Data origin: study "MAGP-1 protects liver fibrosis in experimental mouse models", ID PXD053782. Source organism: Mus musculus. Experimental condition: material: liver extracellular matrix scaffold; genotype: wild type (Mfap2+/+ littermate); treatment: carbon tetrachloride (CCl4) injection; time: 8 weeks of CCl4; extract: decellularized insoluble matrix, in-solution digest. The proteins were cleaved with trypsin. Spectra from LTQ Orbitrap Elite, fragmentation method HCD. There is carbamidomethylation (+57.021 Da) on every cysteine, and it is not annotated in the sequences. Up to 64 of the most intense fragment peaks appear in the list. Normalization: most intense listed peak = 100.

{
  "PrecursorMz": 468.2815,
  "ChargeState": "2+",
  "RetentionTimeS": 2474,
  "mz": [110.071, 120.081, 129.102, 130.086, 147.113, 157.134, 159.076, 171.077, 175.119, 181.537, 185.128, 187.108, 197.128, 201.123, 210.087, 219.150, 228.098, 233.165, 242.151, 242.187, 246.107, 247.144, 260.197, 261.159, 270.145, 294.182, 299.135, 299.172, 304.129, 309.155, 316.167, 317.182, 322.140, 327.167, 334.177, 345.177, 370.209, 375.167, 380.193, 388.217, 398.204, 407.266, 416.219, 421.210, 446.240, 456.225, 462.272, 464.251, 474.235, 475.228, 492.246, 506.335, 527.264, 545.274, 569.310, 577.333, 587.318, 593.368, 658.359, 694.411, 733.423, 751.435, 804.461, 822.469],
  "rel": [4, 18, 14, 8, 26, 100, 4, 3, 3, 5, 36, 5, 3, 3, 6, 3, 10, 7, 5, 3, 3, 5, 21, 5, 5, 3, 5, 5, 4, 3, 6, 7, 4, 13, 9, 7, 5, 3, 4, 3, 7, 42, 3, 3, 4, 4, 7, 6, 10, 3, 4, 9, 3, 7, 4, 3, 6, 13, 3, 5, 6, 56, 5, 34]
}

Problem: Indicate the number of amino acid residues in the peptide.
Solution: The peptide has 9 residues.

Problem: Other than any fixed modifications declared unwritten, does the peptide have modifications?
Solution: No, nothing to report.

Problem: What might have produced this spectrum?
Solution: LAGTSVFLK, 99%

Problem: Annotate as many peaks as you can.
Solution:
ion	m/z
imm F	120.081
y1-H2O	129.102
y1-NH3	130.086
y1	147.113
a2	157.134
int(GT)	159.076
b2	185.128
int(SV)	187.108
int(VF-CO)	219.150
int(GTS-H2O)	228.098
int(FL-CO)	233.165
b3	242.151
y2-H2O	242.187
int(GTS)	246.107
int(VF)	247.144
y2	260.197
int(FL)	261.159
int(SVF-H2O)	316.167
int(SVF)	334.177
int(GTSV)	345.177
y3	407.266
y4	506.335
y5	593.368
b7-H2O	658.359
y6	694.411
y7-H2O	733.423
y7	751.435
y8-H2O	804.461
y8	822.469

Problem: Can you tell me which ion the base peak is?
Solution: m/z 157.134 is due to a2, that is, the first 2 residues (LA), charge 1+, minus CO.